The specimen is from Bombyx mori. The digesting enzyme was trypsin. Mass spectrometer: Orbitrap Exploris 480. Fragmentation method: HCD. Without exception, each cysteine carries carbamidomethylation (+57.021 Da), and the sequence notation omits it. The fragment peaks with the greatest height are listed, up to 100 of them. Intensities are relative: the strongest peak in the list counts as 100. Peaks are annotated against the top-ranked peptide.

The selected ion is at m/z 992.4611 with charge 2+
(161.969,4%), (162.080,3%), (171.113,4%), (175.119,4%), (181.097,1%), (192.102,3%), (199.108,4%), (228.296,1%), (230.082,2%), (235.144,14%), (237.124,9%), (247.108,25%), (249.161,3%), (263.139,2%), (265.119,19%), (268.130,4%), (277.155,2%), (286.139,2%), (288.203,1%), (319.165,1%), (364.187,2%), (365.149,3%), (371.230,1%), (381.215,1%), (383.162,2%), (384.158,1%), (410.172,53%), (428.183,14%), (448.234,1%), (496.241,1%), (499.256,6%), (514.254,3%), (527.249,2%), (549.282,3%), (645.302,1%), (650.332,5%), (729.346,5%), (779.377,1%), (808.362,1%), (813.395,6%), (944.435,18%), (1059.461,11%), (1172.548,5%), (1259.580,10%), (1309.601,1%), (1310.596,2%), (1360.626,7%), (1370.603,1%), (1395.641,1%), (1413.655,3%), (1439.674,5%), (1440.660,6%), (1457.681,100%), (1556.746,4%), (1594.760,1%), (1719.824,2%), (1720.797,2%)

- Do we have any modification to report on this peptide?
  None.

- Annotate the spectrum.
  internal PT-CO = 171.113; y1 = 175.119; internal PT-H2O = 181.097; internal PT = 199.108; internal YV-CO = 235.144; a2 = 237.124; b2-H2O = 247.108; internal YV = 263.139; b2 = 265.119; internal PTS-H2O = 268.130; internal PTS = 286.139; y2 = 288.203; internal TYV = 364.187; b3-H2O = 410.172; b3 = 428.183; y3 = 448.234; a4 = 499.256; internal PTSLD = 514.254; b4 = 527.249; y4 = 549.282; y5 = 650.332; y12++ = 729.346; y6 = 813.395; y7 = 944.435; y8 = 1059.461; y9 = 1172.548; y10 = 1259.580; y11 = 1360.626; y12-H2O = 1439.674; y12-NH3 = 1440.660; y12 = 1457.681; y13 = 1556.746; y14 = 1719.824

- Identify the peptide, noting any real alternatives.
  YTYVPTSLDMYTTCLR (99%)

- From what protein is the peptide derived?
  Sex-specific storage-protein 1 (SP1, P09179), residues 410 to 425 (not unique: other genes encoding it, 1).